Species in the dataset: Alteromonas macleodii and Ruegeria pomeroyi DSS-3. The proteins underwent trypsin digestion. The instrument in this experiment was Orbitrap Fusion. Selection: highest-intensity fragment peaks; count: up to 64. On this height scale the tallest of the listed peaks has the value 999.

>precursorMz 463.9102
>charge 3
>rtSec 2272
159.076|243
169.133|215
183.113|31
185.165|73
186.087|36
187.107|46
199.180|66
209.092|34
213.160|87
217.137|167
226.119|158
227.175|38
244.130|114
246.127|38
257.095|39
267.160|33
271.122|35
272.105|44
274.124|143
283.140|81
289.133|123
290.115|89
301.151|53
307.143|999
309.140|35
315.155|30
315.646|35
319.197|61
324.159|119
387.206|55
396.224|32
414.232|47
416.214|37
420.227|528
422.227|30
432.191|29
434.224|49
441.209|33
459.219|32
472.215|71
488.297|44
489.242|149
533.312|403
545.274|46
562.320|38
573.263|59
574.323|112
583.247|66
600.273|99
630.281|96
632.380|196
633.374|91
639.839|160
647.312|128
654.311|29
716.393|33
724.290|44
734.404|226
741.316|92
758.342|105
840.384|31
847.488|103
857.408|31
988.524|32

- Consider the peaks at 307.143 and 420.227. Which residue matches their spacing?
  The separation is 113.084, consistent with leucine or isoleucine (L/I) at residue mass 113.084.

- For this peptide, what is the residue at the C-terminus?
  K (lysine).

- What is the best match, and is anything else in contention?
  {"SADKGNGQVIIC(+57.02)K": "99%"}

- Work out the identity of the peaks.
  307.14 y2, 420.23 y3, 533.31 y4, 267.16 y4²⁺, 632.38 y5, 988.52 y9, 159.08 b2, 459.22 b5, 573.26 b6, 630.28 b7, 315.65 b7²⁺, 758.34 b8, 857.41 b9, 289.13 y2-H2O, 290.12 y2-NH3, 441.21 b5-H2O, 741.32 b8-NH3, 840.38 b9-NH3, 185.17 internal-VI-CO, 186.09 internal-GQ, 199.18 internal-II-CO, 213.16 internal-VI, 227.18 internal-II, 244.13 internal-DK, 246.13 internal-IC(+57.02)-CO, 274.12 internal-IC(+57.02), 301.15 internal-DKG, 387.21 internal-IIC(+57.02)

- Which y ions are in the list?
  y2, y3, y4, y5 and y9.